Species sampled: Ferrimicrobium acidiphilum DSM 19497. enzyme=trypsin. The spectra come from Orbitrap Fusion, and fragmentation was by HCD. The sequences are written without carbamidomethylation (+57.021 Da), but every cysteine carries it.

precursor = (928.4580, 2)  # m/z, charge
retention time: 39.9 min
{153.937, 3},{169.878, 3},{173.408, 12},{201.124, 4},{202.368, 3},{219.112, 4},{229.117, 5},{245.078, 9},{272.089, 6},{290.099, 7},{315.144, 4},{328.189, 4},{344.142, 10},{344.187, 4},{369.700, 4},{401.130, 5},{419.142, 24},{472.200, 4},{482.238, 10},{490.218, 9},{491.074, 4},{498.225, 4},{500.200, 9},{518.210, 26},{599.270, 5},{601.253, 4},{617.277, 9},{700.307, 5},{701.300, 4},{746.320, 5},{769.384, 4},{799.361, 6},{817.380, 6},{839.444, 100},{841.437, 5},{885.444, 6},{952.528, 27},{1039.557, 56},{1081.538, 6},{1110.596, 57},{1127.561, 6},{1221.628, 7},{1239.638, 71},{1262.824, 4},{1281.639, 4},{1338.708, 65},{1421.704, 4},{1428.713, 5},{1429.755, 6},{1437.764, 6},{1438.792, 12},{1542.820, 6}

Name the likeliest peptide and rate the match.
SSDEVVEASLPLFGSYR (99%)

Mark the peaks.
y7 at 839.444, y11 at 1239.638, y12 at 1338.708, y10 at 1110.596, y9 at 1039.557, y8 at 952.528, b5 at 518.210, b4 at 419.142, y4 at 482.238, b5-H2O at 500.200, int(DE) at 245.078, b6 at 617.277, a5 at 490.218, b3 at 290.099, y11-H2O at 1221.628, b3-H2O at 272.089, y13 at 1437.764, b7 at 746.320, b4-H2O at 401.130, b6-H2O at 599.270, int(EV) at 229.117, int(SL) at 201.124, int(EVV) at 328.189

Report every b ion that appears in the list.
b3, b4, b5, b6 and b7.

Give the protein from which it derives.
DUF58 domain-containing protein (FEAC_03290, A0A0D8FYW0), residues 104 to 120.